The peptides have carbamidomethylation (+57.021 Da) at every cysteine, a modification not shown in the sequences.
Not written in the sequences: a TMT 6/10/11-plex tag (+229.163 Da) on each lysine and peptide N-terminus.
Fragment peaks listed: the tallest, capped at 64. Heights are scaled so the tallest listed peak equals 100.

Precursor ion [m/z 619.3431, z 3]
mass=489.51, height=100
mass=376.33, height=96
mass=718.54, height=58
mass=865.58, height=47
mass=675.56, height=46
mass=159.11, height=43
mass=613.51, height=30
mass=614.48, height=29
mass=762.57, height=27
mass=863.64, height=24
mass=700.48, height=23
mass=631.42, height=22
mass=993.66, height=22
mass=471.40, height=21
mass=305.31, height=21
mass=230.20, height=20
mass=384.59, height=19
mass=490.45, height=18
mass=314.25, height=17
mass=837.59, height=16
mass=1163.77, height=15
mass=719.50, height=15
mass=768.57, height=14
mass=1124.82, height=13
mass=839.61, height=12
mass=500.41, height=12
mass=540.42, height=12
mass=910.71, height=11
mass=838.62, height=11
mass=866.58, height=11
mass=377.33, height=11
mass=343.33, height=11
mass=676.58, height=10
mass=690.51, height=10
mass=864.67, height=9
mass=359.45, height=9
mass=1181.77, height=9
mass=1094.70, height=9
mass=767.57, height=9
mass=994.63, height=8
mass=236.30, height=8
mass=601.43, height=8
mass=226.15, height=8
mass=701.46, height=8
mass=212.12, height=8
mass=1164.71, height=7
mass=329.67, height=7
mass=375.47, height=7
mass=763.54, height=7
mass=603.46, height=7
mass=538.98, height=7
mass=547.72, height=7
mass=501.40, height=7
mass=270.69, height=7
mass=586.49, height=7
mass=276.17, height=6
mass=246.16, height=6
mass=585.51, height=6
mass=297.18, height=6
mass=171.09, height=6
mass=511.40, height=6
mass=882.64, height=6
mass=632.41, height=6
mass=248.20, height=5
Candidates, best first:
1. LQCSFQTSWLK, confident
PTMs: only the fixed ones | Calculated monoisotopic mass: 1855.0068 Da | Precursor mass error: +0.4 ppm | Matched intensity: 64% | Bond coverage: 10 of 10 | Source protein: Zinc finger and BTB domain-containing protein 10 (ZBTB10, Q96DT7) | Position in protein: 246-256 | Order taken from the database: none
Peak assignments:
159.11  immonium W
236.30  b2 2+ or y2-H2O 2+
343.33  b1
359.45  y1-NH3
376.33  y1
377.33  y1 13C
471.40  b2
489.51  y2
490.45  y2 13C
538.98  b7-H2O 2+
603.46  a3
631.42  b3
632.41  b3 13C
675.56  y3
676.58  y3 13C
690.51  a4
700.48  b4-H2O
718.54  b4
719.50  b4 13C
762.57  y4
763.54  y4 13C
863.64  y5
864.67  y5 13C
865.58  b5
866.58  b5 13C
993.66  b6
994.63  b6 13C
1094.70  b7
1181.77  b8

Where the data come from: The sample material stems from Homo sapiens. Protease used: trypsin. How were the spectra acquired? On Orbitrap Fusion, using HCD. The fragment scans are low resolution (about ±0.5 m/z).